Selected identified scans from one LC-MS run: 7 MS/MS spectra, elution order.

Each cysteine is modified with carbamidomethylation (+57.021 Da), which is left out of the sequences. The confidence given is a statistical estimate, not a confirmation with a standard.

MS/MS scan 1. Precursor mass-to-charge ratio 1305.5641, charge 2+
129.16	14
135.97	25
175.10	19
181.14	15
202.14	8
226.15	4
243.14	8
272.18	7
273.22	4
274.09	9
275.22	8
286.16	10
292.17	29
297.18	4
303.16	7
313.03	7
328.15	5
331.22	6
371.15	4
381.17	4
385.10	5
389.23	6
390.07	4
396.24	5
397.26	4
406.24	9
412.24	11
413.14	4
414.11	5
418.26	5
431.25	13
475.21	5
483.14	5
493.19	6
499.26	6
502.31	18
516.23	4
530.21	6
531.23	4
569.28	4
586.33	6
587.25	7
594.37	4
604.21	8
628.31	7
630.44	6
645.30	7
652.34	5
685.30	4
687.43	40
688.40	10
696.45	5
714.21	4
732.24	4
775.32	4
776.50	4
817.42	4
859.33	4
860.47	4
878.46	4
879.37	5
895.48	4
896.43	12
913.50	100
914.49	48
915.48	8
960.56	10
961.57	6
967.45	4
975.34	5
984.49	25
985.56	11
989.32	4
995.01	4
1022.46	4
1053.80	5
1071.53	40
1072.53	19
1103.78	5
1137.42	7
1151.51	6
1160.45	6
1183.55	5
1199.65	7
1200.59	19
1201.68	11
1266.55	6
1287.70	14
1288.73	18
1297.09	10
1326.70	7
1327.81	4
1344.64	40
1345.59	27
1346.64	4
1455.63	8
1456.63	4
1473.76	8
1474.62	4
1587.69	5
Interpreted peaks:
175.10  y(1) +R
303.16  y(2) +Q
431.25  y(3) +Q
502.31  y(4) +A
630.44  y(5) +Q
687.43  y(6) +G
913.50  y(8) +PE
984.49  y(9) +A
1071.53  y(10) +S
1200.59  y(11) +E
1287.70  y(12) +S
1344.64  y(13) +G
1473.76  y(14) +E
1587.69  y(15) +N
995.01  y(19)++
292.17  b(2) +YQ
406.24  b(3) +N
493.19  b(4) +S
1137.42  b(10)
1266.55  b(11) +E
286.16  y(2)-NH3
896.43  y(8)-NH3
967.45  y(9)-NH3
1183.55  y(11)-NH3
1326.70  y(13)-H2O
1455.63  y(14)-H2O
274.09  b(2)-H2O
389.23  b(3)-NH3
475.21  b(4)-H2O
604.21  b(5)-H2O
878.46  b(8)-NH3
594.37  a(5)
688.40  y(6) 13C
914.49  y(8) 13C
985.56  y(9) 13C
1072.53  y(10) 13C
1201.68  y(11) 13C
1327.81  y(13)-H2O 13C
1345.59  y(13) 13C
1474.62  y(14) 13C
Putative peptide: YQNSESGEKNEGSESAPEGQAQQR - secure, 99%
Chemical formula: C103H160N34O46; Precursor mass error: -3.4 ppm; Measured neutral mass: 2609.114 Da

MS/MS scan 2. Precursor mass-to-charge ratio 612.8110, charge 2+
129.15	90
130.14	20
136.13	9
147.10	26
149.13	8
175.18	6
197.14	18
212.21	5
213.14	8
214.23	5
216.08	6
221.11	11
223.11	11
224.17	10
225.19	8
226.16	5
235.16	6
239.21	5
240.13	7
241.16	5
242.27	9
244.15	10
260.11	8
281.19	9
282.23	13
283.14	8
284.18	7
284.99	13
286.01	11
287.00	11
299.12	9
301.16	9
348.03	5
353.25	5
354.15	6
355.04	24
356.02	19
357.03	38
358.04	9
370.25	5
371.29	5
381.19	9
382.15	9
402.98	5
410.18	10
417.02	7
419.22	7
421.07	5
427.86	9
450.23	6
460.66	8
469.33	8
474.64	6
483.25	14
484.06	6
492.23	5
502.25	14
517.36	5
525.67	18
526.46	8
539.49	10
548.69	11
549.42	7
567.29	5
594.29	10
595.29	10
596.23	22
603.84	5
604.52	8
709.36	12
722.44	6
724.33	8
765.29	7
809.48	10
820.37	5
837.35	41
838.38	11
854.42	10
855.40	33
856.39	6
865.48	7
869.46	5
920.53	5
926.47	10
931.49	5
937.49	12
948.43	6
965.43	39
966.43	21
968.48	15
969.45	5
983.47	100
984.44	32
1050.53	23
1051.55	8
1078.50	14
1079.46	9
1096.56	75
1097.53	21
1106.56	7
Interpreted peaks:
147.10  y(1) +K
260.11  y(2) +I
869.46  y(7)
926.47  y(8) +G
983.47  y(9) +G
492.23  y(9)++
1096.56  y(10) +L
242.27  b(2) +KL
299.12  b(3) +G
837.35  b(8)
965.43  b(9) +Q
1078.50  b(10) +I
129.15  y(1)-H2O
370.25  y(3)-H2O
765.29  y(6)-NH3
281.19  b(3)-H2O
282.23  b(3)-NH3
820.37  b(8)-NH3
948.43  b(9)-NH3
1050.53  a(10)
483.25  b(9)++ or y(9)-H2O++
603.84  precursor-H2O++
838.38  b(8) 13C
984.44  y(9) 13C
1097.53  y(10) 13C
Putative peptide: KLGGSQEDQIK with a sodium ion in place of a proton (+21.982 Da) (unlocalised) - probable, 90%
Measured neutral mass: 1223.607 Da

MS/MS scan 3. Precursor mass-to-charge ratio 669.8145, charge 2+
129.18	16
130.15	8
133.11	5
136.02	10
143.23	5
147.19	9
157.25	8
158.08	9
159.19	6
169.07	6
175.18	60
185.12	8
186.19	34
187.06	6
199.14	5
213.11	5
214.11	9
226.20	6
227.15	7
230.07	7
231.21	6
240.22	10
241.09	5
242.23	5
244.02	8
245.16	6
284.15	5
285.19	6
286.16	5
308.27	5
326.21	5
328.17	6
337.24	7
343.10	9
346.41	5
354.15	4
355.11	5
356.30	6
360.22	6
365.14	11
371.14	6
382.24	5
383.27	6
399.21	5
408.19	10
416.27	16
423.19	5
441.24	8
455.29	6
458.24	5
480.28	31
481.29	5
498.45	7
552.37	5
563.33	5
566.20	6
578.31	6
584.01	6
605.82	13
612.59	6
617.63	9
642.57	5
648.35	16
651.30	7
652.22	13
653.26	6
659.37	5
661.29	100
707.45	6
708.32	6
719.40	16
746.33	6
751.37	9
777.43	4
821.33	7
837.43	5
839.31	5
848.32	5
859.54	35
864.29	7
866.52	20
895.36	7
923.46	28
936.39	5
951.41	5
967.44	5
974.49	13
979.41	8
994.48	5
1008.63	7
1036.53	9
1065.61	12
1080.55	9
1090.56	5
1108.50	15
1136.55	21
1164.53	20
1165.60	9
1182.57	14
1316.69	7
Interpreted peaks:
175.18  y(1) +R
416.27  y(3) +LQ
659.37  y(6) +GGE
746.33  y(7) +S
859.54  y(8) +L
974.49  y(9) +D
563.33  y(10)++ +E[Cation:Na]
214.11  b(2) +NV
365.14  b(3) +E[Cation:Na]
480.28  b(4) +D
923.46  b(9)
1036.53  b(10) +L
1164.53  b(11) +Q
158.08  y(1)-NH3
285.19  y(2)-H2O
1108.50  y(10)-NH3
719.40  b(7)-H2O
777.43  b(8)-NH3
186.19  a(2)
337.24  a(3)
895.36  a(9)
1136.55  a(11)
661.29  precursor-H2O++
481.29  b(4) 13C
1165.60  b(11) 13C
Putative peptide: NVEDLSGGELQR with a sodium ion in place of a proton (+21.982 Da); the site is not settled - probable, 90%
Measured neutral mass: 1337.614 Da

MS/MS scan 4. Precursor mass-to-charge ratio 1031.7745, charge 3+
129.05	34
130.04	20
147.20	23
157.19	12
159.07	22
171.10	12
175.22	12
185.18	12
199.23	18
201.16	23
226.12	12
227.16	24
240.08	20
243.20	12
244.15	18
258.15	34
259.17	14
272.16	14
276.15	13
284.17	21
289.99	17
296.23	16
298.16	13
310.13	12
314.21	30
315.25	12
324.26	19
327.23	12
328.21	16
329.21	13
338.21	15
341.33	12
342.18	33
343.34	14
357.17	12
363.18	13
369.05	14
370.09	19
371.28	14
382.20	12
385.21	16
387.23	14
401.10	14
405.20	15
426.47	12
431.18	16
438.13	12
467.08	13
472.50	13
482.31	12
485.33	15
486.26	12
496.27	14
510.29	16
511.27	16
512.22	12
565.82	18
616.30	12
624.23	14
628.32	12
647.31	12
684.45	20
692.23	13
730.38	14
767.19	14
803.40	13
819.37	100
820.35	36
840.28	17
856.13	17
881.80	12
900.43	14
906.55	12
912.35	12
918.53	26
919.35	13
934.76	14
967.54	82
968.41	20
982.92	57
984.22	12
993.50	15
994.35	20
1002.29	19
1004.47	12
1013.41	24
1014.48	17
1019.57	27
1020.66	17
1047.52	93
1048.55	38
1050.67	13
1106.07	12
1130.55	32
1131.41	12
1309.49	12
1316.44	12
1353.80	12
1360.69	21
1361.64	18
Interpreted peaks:
147.20  y(1) +K
276.15  y(2) +E
405.20  y(3) +E
906.55  y(7)
993.50  y(8) +S
1130.55  y(9) +H
565.82  y(9)++
1316.44  y(10) +W
647.31  b(5)
324.26  b(5)++
819.37  b(7) +GD
918.53  b(8) +V
1047.52  b(9) +E
1360.69  b(12) +PTD
1050.67  b(18)++
982.92  b(25)+++
387.23  y(3)-H2O
258.15  a(2)
1019.57  a(9)
129.05  a(1) or y(1)-H2O
159.07  immonium W
820.35  b(7) 13C
919.35  b(8) 13C
1048.55  b(9) 13C
1131.41  y(9) 13C
1361.64  b(12) 13C
Putative peptide: REFITGDVEPTDAESEWHSENEEEEK with an M+1 precursor - secure, 98%
Chemical formula: C130H190N34O54; Measured neutral mass: 3092.302 Da (M+1 peak)

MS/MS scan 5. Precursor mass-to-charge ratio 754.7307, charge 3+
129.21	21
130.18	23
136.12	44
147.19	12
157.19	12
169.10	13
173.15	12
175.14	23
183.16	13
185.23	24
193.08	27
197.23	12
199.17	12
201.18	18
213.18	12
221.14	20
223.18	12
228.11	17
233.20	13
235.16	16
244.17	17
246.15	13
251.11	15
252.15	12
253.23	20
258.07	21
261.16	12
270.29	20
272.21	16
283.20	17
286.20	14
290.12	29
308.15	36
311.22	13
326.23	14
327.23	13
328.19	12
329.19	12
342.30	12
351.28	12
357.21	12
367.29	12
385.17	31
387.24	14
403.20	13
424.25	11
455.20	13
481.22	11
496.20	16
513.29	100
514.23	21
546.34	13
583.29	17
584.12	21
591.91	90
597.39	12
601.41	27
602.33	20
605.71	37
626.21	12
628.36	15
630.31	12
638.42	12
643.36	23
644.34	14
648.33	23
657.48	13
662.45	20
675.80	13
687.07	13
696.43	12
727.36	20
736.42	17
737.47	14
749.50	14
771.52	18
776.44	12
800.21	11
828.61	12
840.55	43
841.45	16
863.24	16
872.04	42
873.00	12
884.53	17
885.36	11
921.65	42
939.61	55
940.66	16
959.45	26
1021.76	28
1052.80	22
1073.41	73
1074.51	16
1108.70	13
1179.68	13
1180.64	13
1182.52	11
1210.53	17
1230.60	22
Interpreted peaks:
147.19  y(1) +K
244.17  y(2) +P
513.29  y(4) +LR
628.36  y(5) +D
840.55  y(7) +LV
939.61  y(8) +V
1052.80  y(9) +L
771.52  y(13)++
800.21  y(14)++ +G
828.61  y(15)++ +G
872.04  y(16)++ +S
921.65  y(17)++ +V
1021.76  y(19)++ +SL
221.14  b(2) +GY
308.15  b(3) +S
959.45  b(10)
1073.41  b(11) +N
1210.53  b(12) +H
605.71  b(12)++
662.45  b(13)++ +L
290.12  b(3)-H2O
403.20  b(4)-H2O
193.08  a(2)
136.12  immonium Y
514.23  y(4) 13C
841.45  y(7) 13C
940.66  y(8) 13C
1074.51  b(11) 13C
Putative peptide: GYSLVSGGTDNHLVLVDLRPK, carrying a sodium ion in place of a proton (+21.982 Da) at an undetermined site - probable, 90%
Measured neutral mass: 2261.170 Da

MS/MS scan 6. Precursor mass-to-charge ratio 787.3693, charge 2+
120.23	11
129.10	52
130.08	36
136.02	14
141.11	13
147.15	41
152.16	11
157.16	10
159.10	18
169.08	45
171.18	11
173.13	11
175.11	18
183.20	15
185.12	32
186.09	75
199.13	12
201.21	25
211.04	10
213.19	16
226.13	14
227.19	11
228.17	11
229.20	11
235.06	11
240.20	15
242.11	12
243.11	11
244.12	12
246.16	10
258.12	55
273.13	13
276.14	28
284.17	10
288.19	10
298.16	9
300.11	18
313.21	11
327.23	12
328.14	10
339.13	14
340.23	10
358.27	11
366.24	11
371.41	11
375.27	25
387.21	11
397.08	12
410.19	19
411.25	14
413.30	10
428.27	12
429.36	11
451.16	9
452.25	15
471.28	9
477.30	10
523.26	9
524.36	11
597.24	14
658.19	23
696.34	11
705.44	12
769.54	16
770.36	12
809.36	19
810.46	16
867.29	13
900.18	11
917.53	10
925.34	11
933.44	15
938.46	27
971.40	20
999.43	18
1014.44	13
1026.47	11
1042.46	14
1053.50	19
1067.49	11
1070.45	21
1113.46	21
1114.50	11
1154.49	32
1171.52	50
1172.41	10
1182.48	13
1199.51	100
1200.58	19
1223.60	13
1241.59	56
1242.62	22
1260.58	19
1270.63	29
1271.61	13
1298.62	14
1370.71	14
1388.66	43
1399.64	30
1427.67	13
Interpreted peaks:
147.15  y(1) +K
276.14  y(2) +E
375.27  y(3) +V
938.46  y(8)
1053.50  y(9) +D
1154.49  y(10) +T
1241.59  y(11) +S
1388.66  y(12) +F
186.09  b(2) +GQ
999.43  b(9)
1070.45  b(10) +A
1199.51  b(11) +E
1298.62  b(12) +V
1427.67  b(13) +E
129.10  y(1)-H2O
258.12  y(2)-H2O
1223.60  y(11)-H2O
169.08  b(2)-NH3
1182.48  b(11)-NH3
1200.58  b(11) 13C
1242.62  y(11) 13C
Putative peptide: GQFSTDELVAEVEK plus a sodium ion in place of a proton (+21.982 Da), site not determined - probable, 90%
Measured neutral mass: 1572.724 Da

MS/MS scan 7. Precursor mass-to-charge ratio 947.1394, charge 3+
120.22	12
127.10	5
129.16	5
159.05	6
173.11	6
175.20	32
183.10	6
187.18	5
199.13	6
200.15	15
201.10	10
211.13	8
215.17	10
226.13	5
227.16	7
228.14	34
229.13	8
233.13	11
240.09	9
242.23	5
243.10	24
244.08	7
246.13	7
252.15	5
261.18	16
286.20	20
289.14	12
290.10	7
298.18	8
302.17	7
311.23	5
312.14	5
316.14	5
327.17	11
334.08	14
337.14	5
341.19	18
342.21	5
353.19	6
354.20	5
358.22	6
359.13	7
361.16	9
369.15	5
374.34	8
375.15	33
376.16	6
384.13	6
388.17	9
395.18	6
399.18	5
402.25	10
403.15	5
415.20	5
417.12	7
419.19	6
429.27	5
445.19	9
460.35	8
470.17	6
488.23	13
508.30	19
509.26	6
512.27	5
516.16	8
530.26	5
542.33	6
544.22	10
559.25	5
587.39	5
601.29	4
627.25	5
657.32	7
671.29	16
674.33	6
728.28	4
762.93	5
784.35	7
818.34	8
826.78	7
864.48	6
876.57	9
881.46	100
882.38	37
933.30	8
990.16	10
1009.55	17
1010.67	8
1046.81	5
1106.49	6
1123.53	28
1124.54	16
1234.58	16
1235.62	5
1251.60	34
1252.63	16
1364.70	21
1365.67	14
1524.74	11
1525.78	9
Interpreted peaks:
175.20  y(1) +R
361.16  y(3) +AD
508.30  y(4) +F
671.29  y(5) +Y
784.35  y(6) +L
881.46  y(7) +P
1009.55  y(8) +K
1123.53  y(9) +N
1251.60  y(10) +Q
1364.70  y(11) +I
1524.74  y(12) +C
762.93  y(12)++
876.57  y(14)++ +VQ
933.30  y(15)++ +L
990.16  y(16)++ +N
173.11  b(2) +GD
286.20  b(3) +L
415.20  b(4) +E
530.26  b(5) +N[Deamidated]
601.29  b(6) +A
375.15  b(7)++ +F
488.23  b(9)++ +LN
864.48  y(7)-NH3
1234.58  y(10)-NH3
512.27  b(5)-H2O
120.22  immonium F
509.26  y(4) 13C
882.38  y(7) 13C
1010.67  y(8) 13C
1124.54  y(9) 13C
1235.62  y(10)-NH3 13C
1252.63  y(10) 13C
1365.67  y(11) 13C
1525.78  y(12) 13C
Putative peptide: GDLEN[Deamidated]AFLNLVQCIQNKPLYFADR - probable, 90%
Chemical formula: C127H195N33O39S; Precursor mass error: -1.7 ppm; Measured neutral mass: 2838.396 Da

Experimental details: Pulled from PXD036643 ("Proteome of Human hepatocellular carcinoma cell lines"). Sample species: Homo sapiens. Cells lysed in T-PER with sonication, FASP trypsin digestion, high-pH reversed-phase tip fractionation into six fractions; nanoLC C18 80-min gradient on Orbitrap Fusion Lumos, DDA with HCD and ion-trap MS2. The sample: run type: fraction series; strain: HCCLM3; material: cultured cells; health: hepatocellular carcinoma; medium: DMEM with 10% fetal bovine serum; extract: whole-cell lysate tryptic peptides, high-pH reversed-phase fractionated; fraction: 1. Proteolysis: trypsin. Fragment ions were generated by HCD. MS2 resolution: low (0.5 m/z tolerance).